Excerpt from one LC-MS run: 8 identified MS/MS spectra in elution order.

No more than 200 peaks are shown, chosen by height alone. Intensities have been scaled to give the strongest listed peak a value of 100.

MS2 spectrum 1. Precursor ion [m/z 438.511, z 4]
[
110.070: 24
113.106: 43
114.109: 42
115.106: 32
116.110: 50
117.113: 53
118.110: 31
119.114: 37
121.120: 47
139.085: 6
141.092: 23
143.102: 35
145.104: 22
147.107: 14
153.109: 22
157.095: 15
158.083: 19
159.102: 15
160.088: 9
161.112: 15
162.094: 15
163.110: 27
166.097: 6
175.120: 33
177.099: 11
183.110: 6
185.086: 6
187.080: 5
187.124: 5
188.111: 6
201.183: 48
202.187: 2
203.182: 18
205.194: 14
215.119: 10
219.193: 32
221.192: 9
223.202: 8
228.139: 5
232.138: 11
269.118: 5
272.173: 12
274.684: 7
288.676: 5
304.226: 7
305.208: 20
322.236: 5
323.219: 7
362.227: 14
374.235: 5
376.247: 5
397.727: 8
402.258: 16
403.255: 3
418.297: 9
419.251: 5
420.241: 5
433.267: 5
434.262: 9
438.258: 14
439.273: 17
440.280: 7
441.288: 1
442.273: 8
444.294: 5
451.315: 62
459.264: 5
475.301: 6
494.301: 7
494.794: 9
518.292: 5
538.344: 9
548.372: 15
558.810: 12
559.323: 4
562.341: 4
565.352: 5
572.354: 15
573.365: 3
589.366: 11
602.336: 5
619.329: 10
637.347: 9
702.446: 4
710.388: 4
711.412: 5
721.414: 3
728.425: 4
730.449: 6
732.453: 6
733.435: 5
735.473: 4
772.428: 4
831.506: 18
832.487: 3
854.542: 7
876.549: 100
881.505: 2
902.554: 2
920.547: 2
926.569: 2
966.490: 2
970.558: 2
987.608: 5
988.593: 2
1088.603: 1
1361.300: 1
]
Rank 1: (itraq8)-RIQEVGEPSK(itraq8)
Confidence in the match: 90%
Other contenders: n/a
Explained peaks: 451.315 y1, 117.113 tag reporter, 116.110 tag reporter, 121.120 tag reporter, 113.106 tag reporter, 114.109 tag reporter, 119.114 tag reporter, 115.106 tag reporter, 118.110 tag reporter, 831.506 b4, 558.810 b7^2+, 538.344 y2, 434.262 p-NH3^4+, 637.347 y9-NH3^2+, 494.301 b6^2+, 987.608 b6, 702.446 b3, 920.547 y6, 970.558 b6-NH3

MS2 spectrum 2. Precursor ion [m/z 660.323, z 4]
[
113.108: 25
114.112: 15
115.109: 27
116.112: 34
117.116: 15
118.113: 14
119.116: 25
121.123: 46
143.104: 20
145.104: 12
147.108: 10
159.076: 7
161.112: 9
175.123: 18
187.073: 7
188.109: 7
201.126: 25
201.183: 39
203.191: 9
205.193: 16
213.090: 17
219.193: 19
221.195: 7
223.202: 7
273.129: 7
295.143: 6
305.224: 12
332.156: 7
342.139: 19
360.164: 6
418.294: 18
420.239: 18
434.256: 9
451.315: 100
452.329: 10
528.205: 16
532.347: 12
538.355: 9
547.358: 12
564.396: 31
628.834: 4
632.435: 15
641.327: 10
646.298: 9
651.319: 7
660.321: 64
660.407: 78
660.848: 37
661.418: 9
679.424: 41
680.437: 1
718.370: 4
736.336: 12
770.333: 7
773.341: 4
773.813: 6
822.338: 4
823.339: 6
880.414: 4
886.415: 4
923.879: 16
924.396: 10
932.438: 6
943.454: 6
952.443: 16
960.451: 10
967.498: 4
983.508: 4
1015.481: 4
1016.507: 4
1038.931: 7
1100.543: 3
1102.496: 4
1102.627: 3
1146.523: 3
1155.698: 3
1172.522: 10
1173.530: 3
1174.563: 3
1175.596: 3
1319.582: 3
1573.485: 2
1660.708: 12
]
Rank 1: (itraq8)-DGSGDSHPDFPEDADIDLK(itraq8)
Confidence in the match: 99%
Other contenders: n/a
Explained peaks: 451.315 y1, 660.321 p^4+, 121.123 tag reporter, 679.424 y3, 116.112 tag reporter, 564.396 y2, 115.109 tag reporter, 113.108 tag reporter, 119.116 tag reporter, 420.239 b1, 923.879 b15^2+, 117.116 tag reporter, 114.112 tag reporter, 118.113 tag reporter, 1660.708 b13, 736.336 b5, 960.451 b7, 1172.522 b9, 661.418 y3-H2O, 932.438 a7, 943.454 y14-NH3^2+, 773.341 b12^2+, 1173.530 b9 iso1, 1319.582 b10

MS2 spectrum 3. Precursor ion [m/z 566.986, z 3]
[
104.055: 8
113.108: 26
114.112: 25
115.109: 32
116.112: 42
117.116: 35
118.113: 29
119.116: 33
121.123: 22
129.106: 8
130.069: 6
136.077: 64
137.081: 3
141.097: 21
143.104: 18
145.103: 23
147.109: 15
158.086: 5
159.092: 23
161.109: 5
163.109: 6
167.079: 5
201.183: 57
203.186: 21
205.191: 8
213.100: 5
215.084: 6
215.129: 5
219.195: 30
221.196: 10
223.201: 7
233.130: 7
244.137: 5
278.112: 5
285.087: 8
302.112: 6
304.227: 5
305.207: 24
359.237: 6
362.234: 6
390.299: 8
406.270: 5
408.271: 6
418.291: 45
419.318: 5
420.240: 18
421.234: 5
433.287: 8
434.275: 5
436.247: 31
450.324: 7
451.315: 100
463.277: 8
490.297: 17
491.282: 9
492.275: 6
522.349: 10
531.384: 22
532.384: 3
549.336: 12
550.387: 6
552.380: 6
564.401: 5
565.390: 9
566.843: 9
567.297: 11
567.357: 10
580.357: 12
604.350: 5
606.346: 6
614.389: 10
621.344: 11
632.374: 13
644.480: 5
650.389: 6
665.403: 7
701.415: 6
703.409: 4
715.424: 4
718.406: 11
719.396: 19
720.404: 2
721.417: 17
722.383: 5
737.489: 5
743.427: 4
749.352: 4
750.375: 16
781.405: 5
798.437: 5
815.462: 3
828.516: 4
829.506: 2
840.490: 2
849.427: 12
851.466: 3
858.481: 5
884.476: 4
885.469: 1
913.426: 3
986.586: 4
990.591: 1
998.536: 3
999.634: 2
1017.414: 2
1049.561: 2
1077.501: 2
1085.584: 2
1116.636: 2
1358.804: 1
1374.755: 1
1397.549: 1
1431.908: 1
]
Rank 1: (itraq8)-LMTAYNSYK(itraq8)
Confidence in the match: 99%
Other contenders: n/a
Explained peaks: 451.315 y1, 136.077 immonium Y, 418.291 b1, 116.112 tag reporter, 117.116 tag reporter, 119.116 tag reporter, 115.109 tag reporter, 118.113 tag reporter, 113.108 tag reporter, 114.112 tag reporter, 121.123 tag reporter, 721.417 b4, 632.374 b3-H2O, 549.336 b2, 614.389 y2, 104.055 immonium M, 390.299 a1, 650.389 b3, 701.415 y3, 798.437 y4-NH3, 884.476 b5, 703.409 b4-H2O, 137.081 immonium Y iso1, 815.462 y4, 998.536 b6, 1085.584 b7, 1049.561 y6

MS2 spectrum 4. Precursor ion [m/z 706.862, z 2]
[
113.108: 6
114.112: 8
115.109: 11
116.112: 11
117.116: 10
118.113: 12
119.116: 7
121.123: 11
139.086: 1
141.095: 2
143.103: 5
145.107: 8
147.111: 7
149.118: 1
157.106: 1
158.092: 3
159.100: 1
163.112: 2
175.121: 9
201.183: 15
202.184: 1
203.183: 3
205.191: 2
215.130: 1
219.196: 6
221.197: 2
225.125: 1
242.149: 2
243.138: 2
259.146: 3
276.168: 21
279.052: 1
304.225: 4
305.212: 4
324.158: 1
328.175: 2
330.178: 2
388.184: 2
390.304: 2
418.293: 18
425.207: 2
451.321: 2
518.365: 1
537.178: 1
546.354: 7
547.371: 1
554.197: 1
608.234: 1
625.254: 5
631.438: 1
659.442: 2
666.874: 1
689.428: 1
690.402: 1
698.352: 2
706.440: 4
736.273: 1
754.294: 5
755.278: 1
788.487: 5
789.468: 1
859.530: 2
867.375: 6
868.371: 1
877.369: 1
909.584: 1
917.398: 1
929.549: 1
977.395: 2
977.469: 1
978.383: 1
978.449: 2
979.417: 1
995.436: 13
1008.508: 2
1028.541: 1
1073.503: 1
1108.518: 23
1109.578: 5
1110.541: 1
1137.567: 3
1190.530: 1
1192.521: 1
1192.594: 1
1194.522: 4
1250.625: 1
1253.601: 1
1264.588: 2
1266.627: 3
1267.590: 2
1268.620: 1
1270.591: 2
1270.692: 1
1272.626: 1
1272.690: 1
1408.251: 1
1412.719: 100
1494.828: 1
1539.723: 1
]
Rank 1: (itraq8)-LQLEAC(mmts)ETR
Confidence in the match: 99%
Other contenders: n/a
Explained peaks: 1412.719 p, 276.168 y2, 418.293 b1, 995.436 y8, 118.113 tag reporter, 121.123 tag reporter, 115.109 tag reporter, 116.112 tag reporter, 117.116 tag reporter, 175.121 y1, 114.112 tag reporter, 119.116 tag reporter, 546.354 b2, 867.375 y7, 113.108 tag reporter, 625.254 y5, 788.487 b4, 754.294 y6, 305.212 tag ion, 1137.567 b7, 158.092 y1-NH3, 259.146 y2-NH3, 859.530 b5, 659.442 b3, 698.352 p-NH3^2+, 390.304 a1, 1008.508 b6, 388.184 y3-NH3, 518.365 a2, 631.438 a3, 554.197 y4, 537.178 y4-NH3, 736.273 y6-H2O, 868.371 y7 iso1

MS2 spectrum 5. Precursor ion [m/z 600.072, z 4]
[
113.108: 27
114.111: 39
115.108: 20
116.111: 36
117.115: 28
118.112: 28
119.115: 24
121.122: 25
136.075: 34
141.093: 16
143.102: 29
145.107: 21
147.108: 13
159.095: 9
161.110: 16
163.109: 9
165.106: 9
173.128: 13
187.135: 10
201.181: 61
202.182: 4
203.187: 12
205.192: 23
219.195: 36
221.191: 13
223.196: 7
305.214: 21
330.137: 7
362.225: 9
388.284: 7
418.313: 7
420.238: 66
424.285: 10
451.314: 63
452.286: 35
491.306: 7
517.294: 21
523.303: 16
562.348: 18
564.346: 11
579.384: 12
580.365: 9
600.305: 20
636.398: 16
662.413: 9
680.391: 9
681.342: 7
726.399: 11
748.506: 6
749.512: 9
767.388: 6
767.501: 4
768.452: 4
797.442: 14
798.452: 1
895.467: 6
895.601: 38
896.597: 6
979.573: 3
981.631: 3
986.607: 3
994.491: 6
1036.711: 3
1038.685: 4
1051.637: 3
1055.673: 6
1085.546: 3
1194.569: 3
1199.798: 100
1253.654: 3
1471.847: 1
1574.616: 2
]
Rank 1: (itraq8)-DPYSGSTISLFQAM(ox)QK(itraq8)
Confidence in the match: 90%
Other contenders: n/a
Explained peaks: 420.238 b1, 451.314 y1, 114.111 tag reporter, 116.111 tag reporter, 136.075 immonium Y, 117.115 tag reporter, 118.112 tag reporter, 113.108 tag reporter, 121.122 tag reporter, 119.115 tag reporter, 305.214 tag ion, 517.294 b2, 115.108 tag reporter, 562.348 y2-NH3, 797.442 y4, 579.384 y2, 726.399 y3, 662.413 y3-CH4SO, 994.491 b7-H2O, 767.388 b4, 1194.569 b9-H2O, 798.452 y4 iso1

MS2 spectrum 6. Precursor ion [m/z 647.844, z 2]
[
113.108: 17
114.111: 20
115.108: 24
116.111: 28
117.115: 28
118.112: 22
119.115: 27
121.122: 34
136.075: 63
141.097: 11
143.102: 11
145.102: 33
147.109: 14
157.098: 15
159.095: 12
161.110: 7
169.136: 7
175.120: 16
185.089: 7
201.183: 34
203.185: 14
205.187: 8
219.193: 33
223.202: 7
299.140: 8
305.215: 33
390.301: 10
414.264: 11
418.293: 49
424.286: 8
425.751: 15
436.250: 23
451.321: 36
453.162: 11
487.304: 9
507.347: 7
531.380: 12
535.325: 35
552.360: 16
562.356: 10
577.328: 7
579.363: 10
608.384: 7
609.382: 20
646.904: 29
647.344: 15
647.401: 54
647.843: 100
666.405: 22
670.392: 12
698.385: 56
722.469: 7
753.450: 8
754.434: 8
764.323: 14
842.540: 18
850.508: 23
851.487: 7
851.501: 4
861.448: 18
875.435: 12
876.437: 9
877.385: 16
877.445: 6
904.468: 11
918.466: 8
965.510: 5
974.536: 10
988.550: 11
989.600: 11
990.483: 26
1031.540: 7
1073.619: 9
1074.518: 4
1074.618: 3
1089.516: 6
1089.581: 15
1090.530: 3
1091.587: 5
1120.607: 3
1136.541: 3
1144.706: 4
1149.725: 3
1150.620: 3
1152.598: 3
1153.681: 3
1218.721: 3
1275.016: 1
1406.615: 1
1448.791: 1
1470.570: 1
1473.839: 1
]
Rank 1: (itraq8)-LLPVDC(mmts)ER
Confidence in the match: 85%
Other contenders: n/a
Explained peaks: 647.843 p^2+, 418.293 b1, 121.122 tag reporter, 305.215 tag ion, 117.115 tag reporter, 116.111 tag reporter, 119.115 tag reporter, 115.108 tag reporter, 118.112 tag reporter, 114.111 tag reporter, 842.540 b5, 113.108 tag reporter, 877.385 y7, 175.120 y1, 764.323 y6, 531.380 b2, 453.162 y3, 390.301 a1

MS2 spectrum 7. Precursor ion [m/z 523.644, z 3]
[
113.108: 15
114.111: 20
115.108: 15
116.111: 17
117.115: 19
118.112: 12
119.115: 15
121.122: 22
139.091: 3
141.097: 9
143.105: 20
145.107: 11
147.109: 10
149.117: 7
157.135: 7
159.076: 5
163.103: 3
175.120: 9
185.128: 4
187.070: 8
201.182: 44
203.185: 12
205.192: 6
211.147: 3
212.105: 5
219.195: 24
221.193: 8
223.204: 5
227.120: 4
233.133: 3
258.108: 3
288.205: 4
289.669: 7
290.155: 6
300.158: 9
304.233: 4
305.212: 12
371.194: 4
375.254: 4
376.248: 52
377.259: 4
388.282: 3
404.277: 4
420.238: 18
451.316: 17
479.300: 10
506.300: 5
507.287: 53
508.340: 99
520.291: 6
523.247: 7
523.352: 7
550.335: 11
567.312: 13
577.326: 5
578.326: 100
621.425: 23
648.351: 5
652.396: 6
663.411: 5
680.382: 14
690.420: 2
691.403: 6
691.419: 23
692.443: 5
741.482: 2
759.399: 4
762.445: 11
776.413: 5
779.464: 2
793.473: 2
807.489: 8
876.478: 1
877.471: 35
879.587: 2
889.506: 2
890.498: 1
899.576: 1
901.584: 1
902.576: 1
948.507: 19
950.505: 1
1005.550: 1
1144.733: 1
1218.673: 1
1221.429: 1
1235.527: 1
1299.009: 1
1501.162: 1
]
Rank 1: (itraq8)-AMAIADALGK(itraq8)
Confidence in the match: 99%
Other contenders: n/a
Explained peaks: 578.326 b3, 508.340 y2, 507.287 b2, 376.248 b1, 877.471 b6, 621.425 y3, 121.122 tag reporter, 114.111 tag reporter, 948.507 b7, 117.115 tag reporter, 116.111 tag reporter, 451.316 y1, 115.108 tag reporter, 113.108 tag reporter, 119.115 tag reporter, 118.112 tag reporter, 305.212 tag ion, 550.335 a3, 762.445 b5, 187.070 internal-AD, 807.489 y5, 157.135 internal-AI-CO, 691.403 b4, 159.076 internal-AD-CO, 663.411 a4, 371.194 internal-AIAD, 185.128 internal-AI, 258.108 internal-ADA

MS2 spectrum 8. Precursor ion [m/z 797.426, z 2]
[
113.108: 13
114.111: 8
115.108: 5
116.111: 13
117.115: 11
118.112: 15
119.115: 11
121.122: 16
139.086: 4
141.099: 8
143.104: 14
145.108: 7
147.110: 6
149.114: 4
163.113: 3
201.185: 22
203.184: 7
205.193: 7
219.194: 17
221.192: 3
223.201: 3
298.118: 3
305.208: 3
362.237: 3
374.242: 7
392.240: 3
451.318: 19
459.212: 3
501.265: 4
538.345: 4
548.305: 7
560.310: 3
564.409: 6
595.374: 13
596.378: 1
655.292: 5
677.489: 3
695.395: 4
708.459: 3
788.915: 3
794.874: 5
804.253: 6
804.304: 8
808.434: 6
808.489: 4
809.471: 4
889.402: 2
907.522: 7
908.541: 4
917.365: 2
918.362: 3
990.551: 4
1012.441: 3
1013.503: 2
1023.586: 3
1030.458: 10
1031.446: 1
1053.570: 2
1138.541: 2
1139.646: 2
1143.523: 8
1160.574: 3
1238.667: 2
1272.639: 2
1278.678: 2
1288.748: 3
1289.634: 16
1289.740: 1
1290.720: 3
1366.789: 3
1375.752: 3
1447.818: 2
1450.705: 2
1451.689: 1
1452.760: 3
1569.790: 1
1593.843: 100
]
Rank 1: (itraq8)-SC(mmts)NC(mmts)LLLK(itraq8)
Confidence in the match: 90%
Other contenders: n/a
Explained peaks: 1593.843 p, 451.318 y1, 121.122 tag reporter, 118.112 tag reporter, 116.111 tag reporter, 113.108 tag reporter, 117.115 tag reporter, 119.115 tag reporter, 1030.458 b6, 1143.523 b7, 114.111 tag reporter, 564.409 y2, 115.108 tag reporter, 655.292 b3, 392.240 b1, 677.489 y3, 788.915 p-NH3^2+, 1012.441 b6-H2O, 917.365 b5

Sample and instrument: Source organism: Homo sapiens. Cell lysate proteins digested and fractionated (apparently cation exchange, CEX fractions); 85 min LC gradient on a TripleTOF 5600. The sample: strain: Calu-3; material: cells. Digestion protease: trypsin. The spectra were recorded on TripleTOF 5600.